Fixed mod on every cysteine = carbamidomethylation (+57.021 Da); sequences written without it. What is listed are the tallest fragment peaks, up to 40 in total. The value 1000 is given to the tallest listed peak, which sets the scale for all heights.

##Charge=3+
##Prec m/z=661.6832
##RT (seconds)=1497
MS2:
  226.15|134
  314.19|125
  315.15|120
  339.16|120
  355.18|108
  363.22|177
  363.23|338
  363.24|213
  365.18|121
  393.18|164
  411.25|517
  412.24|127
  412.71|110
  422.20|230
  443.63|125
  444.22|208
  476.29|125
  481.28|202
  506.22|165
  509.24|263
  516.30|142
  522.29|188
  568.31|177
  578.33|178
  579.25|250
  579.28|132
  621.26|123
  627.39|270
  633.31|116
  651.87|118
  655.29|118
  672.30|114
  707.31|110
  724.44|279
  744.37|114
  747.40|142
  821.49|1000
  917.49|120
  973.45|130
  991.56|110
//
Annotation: y2-18 = 226.15, y6^2 = 314.19, YTQ internal = 393.18, y8^2 = 411.25, PPSAK internal = 481.28, PPPSAK internal = 578.33, y6 = 627.39, y7 = 724.44, y8 = 821.49
Assignment: LDVYTQWQQPPPSAKPK [low, 60%] or none of these [low, 40%]
Measured neutral mass: 1982.028 Da

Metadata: The sample under study is from Ovis aries. Cleaved with trypsin. Recorded on timsTOF Pro.